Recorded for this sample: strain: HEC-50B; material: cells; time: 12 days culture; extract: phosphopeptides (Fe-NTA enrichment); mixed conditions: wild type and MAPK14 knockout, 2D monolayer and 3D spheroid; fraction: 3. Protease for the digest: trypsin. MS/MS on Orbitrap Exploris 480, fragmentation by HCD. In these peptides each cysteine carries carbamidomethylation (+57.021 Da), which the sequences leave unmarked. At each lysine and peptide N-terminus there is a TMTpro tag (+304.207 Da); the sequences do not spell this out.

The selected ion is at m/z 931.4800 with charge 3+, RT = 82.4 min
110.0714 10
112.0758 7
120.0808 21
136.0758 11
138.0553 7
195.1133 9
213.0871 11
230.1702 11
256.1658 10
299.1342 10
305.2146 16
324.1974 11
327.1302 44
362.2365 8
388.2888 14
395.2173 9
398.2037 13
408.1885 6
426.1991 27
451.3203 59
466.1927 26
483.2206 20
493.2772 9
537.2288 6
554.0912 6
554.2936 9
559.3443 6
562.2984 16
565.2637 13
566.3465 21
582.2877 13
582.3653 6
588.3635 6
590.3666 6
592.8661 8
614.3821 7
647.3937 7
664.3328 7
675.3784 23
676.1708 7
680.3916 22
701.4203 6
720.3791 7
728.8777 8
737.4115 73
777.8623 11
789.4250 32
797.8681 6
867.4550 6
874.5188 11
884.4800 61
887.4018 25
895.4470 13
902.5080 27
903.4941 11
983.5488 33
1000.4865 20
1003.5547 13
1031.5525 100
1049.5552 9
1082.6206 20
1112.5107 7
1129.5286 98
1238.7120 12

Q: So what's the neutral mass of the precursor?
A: Applying (m/z − 1.00728) × 3 yields 2791.418 Da.

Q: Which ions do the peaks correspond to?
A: 120.08: imm. F | 213.09: internal PD | 256.17: internal VGV | 305.21: whole tag | 327.13: internal PDN | 362.24: b1 | 426.20: internal PDNV | 451.32: y1 | 483.22: internal PDNVG | 493.28: b2 | 562.30: b3-H3PO4 | 566.35: y2 | 582.29: internal PDNVGV | 675.38: b4-H3PO4 | 680.39: y3 | 720.38: y4-NH3 | 737.41: y4 | 789.43: b5-H3PO4 | 867.46: y5-NH3 | 884.48: y5 | 887.40: b5 | 902.51: b6-H3PO4 | 983.55: y6 | 1000.49: b6 | 1031.55: b7-H3PO4 | 1082.62: y7 | 1112.51: b7-NH3 | 1129.53: b7 | 1238.71: y9

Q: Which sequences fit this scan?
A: GMS[+79.9663]LNLEPDNVGVVVFGNDK (confident)

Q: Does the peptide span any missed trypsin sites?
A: Zero missed sites.